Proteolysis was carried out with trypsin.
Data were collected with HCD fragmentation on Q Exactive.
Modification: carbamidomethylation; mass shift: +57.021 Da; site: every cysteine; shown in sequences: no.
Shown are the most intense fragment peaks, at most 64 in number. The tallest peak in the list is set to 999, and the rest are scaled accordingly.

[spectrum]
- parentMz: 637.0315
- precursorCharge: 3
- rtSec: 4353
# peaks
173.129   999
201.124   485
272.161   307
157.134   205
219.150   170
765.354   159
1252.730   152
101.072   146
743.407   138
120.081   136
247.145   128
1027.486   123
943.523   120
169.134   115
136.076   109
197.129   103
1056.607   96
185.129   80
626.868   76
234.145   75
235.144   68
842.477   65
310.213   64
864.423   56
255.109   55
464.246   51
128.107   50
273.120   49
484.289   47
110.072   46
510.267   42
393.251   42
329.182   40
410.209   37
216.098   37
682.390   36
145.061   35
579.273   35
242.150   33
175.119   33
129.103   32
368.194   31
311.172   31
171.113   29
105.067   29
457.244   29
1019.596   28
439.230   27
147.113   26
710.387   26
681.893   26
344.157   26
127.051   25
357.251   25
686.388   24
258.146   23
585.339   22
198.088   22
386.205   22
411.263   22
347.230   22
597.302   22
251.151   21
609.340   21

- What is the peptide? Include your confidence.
  SIAIGSQPVLTVGTTHISK
Match probability: 0.99

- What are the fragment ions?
  147.113  y1
234.145  y2
347.230  y3
484.289  y4
585.339  y5
686.388  y6
743.407  y7
842.477  y8
943.523  y9
1056.607  y10
1252.730  y12
626.868  y12++
201.124  b2
272.161  b3
129.103  y1-H2O
681.893  y13-H2O++
682.390  y13-NH3++
173.129  a2
127.051  internal GS-H2O
145.061  internal GS
157.134  internal IA-CO
169.134  internal PV-CO
171.113  internal IG
185.129  internal IA
197.129  internal PV
198.088  internal SQ-H2O
216.098  internal SQ
242.150  internal AIG
251.151  internal HI
255.109  internal GSQ-H2O
258.146  internal IGS
273.120  internal GSQ
310.213  internal PVL
329.182  internal AIGS
386.205  internal IGSQ
411.263  internal PVLT
439.230  internal THIS
101.072  immonium Q
110.072  immonium H

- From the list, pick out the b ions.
  b2 and b3.

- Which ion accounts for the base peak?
  m/z 173.129: a2, the first 2 residues (SI), charge 1+, minus CO.

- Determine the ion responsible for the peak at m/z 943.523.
  The identity of the m/z 943.523 peak is y9: the last 9 residues (TVGTTHISK), charge 1+.

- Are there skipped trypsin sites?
  There are none.